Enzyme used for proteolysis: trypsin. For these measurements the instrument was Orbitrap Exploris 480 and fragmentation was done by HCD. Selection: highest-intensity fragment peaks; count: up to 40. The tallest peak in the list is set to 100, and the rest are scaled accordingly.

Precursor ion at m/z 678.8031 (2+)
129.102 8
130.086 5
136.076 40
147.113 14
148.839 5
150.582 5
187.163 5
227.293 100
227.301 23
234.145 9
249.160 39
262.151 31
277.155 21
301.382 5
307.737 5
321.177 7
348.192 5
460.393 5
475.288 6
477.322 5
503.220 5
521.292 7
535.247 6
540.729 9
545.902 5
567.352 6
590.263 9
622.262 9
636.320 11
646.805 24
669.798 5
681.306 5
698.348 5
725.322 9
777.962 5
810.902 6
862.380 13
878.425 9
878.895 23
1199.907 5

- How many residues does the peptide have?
  11 residues long.

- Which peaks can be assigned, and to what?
  Imm-Y 136.08; a2 249.16; y2 262.15; b2 277.16; b3 348.19; y5 535.25; y9++ 540.73; y10-CH4SO++ 590.26; y10++ 622.26; parent-CH4SO++ 646.81; parent-H2O++ 669.80; y6 725.32; y7 862.38

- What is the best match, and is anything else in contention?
  IYAM(ox)HW(kyn)GTDSR (0.90)

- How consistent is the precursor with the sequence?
  Error in ppm: -0.9 (calculated m/z 678.8037).

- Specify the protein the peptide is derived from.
  Guanine nucleotide-binding protein G(I)/G(S)/G(T) subunit beta-2 (GNB2, P62879), residues 58 to 68 (shared; other genes: 1).